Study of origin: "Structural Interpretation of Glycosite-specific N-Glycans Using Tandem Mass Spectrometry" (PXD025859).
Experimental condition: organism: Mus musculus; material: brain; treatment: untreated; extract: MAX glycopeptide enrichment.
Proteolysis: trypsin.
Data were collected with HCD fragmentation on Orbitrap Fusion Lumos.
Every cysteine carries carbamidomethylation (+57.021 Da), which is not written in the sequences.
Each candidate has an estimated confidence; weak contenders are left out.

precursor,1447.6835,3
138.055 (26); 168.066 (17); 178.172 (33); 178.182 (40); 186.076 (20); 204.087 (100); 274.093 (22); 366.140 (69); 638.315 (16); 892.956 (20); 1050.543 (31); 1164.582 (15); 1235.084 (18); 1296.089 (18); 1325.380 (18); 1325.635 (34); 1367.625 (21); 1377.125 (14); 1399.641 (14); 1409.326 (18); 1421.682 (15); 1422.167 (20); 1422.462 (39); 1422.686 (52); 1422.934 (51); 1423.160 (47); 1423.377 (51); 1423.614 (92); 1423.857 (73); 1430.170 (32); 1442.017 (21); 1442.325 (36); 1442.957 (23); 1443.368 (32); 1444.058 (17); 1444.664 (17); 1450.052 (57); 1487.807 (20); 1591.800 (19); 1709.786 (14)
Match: VSLSATDCYIVHEIYSGENAQDQFEYELEQALEAQYK (prob. 0.60)
Ion assignments: {"y5": 638.32, "y23^2": 1377.13, "p-NH3^3": 1442.02}